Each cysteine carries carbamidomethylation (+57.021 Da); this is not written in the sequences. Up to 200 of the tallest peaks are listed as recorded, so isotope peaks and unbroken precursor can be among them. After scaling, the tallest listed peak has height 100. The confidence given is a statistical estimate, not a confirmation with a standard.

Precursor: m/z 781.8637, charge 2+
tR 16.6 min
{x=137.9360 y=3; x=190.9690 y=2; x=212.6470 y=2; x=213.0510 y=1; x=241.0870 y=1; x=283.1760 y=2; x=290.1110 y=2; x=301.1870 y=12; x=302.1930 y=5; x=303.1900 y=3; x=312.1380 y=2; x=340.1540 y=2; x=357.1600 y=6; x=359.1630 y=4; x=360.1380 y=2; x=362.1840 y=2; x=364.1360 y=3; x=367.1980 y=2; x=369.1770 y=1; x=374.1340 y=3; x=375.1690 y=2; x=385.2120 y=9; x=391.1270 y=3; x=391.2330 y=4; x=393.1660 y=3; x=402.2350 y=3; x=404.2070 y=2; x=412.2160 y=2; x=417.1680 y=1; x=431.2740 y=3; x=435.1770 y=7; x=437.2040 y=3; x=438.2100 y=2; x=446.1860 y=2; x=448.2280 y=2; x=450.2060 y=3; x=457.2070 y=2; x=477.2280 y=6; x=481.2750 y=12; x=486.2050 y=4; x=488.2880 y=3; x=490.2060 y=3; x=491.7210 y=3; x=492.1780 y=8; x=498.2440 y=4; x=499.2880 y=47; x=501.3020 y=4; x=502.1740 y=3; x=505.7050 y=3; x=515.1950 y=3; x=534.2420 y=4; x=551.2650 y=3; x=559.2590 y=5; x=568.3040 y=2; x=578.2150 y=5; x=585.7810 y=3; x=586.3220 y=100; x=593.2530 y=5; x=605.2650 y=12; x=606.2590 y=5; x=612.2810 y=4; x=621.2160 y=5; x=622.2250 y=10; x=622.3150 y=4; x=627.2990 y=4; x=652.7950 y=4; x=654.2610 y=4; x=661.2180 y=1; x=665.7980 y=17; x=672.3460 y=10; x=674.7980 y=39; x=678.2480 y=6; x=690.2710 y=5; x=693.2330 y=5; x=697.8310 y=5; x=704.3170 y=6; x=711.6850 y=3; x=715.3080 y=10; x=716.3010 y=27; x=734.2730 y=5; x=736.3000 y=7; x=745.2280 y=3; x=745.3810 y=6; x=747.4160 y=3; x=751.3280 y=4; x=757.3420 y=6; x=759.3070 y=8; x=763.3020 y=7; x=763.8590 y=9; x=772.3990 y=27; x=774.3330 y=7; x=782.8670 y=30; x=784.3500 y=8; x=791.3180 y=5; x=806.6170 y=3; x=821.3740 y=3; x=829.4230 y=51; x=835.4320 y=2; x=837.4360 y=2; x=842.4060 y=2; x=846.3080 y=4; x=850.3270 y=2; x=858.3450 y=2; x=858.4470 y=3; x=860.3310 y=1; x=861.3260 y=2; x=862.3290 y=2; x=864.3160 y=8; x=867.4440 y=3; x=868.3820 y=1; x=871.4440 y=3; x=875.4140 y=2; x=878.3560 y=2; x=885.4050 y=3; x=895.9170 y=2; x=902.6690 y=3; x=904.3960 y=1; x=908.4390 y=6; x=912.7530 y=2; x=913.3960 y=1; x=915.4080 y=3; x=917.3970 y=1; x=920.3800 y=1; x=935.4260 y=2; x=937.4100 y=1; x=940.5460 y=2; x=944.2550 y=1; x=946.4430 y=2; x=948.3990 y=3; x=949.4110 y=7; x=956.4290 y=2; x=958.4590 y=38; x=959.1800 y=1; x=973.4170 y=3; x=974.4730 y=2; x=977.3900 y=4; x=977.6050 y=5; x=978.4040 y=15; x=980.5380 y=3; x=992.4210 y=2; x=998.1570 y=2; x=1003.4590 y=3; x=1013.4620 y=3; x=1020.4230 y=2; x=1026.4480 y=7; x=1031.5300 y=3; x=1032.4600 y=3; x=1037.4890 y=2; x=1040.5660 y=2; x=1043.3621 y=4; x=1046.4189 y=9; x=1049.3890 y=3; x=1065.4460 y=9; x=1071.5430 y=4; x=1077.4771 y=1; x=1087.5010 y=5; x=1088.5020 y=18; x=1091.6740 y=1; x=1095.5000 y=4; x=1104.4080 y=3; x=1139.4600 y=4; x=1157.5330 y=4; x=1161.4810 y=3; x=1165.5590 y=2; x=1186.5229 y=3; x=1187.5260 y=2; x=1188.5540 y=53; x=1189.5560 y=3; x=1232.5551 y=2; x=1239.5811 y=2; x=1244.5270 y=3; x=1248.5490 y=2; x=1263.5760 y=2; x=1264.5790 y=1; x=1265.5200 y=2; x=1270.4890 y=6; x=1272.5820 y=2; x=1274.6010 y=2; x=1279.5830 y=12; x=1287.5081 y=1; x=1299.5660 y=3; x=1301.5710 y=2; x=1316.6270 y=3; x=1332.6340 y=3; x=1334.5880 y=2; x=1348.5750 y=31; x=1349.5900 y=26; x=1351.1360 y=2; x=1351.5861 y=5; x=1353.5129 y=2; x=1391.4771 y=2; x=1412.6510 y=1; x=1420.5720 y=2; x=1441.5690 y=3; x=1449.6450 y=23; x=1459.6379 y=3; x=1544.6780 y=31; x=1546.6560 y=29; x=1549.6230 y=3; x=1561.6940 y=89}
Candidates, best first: no peptide assigned
Measured neutral mass: 1561.713 Da

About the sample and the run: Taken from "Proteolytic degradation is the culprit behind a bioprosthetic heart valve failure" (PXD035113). Sample species: Homo sapiens. For digestion, trypsin was used. The mass spectrometer used for acquisition was maXis.